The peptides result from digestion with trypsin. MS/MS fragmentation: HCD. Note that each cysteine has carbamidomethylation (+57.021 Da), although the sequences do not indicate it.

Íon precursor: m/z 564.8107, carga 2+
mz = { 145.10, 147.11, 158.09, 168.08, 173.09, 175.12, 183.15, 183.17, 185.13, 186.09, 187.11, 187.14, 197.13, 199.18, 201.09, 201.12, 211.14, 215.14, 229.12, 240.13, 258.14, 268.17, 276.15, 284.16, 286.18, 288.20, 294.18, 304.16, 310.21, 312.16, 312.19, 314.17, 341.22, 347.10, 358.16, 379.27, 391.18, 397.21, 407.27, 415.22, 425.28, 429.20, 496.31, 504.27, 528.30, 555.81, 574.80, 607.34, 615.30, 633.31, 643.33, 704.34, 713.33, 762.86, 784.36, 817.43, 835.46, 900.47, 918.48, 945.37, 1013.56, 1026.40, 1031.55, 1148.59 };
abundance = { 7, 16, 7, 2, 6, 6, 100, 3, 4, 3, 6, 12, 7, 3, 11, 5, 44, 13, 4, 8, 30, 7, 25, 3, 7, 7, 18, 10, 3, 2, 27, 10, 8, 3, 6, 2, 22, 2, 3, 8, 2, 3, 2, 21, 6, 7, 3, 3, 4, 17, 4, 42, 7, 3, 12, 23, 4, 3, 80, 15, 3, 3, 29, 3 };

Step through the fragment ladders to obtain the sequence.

Precursor neutral mass is 1127.607 Da (m/z 564.8107, charge state 2+).

y fragments, read from the C-terminus, starting with one water and one proton (19.018):
y1 147.11: +128.09 = K
y2 276.15: +129.04 = E
y3 391.18: +115.03 = D
y4 504.27: +113.09 = L/I
y5 633.31: +129.04 = E
y6 704.34: +71.03 = A
y7 817.43: +113.09 = L/I
y8 918.48: +101.05 = T
y9 1031.55: +113.07 = L/I
From the last y ion to the whole peptide (MH+): 97.06 = P

In the b series, reading runs from the N-terminus and begins at a proton (1.007):
b2 211.14: +210.13 = a gap, perhaps L/I + P
b3 312.19: +101.05 = T
b4 425.28: +113.09 = L/I
b5 496.31: +71.03 = A

Peptide match PLTLAELDEK; calc. mass 1127.607 Da. The masses do not tell L from I, so that choice is not read from the ladders.

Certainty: confident, 99%
Assigned peaks:
- 147.11: y1+
- 276.15: y2+
- 391.18: y3+
- 504.27: y4+
- 633.31: y5+
- 704.34: y6+
- 817.43: y7+
- 918.48: y8+
- 1031.55: y9+
- 211.14: b2+
- 312.19: b3+
- 425.28: b4+
- 496.31: b5+
- 258.14: y2-H2O+
- 615.30: y5-H2O+
- 900.47: y8-H2O+
- 294.18: b3-H2O+
- 407.27: b4-H2O+
- 607.34: b6-H2O+
- 835.46: b8-H2O+
- 183.15: a2+
- 555.81: parent-H2O++
- 173.09: internal AE-CO
- 185.13: internal LA
- 187.14: internal LT-CO
- 197.13: internal LT-H2O
- 201.09: internal AE
- 201.12: internal LD-CO
- 215.14: internal LT
- 229.12: internal LD
- 268.17: internal TLA-H2O
- 286.18: internal TLA
- 314.17: internal LAE
- 358.16: internal ELD
- 415.22: internal TLAE
- 429.20: internal AELD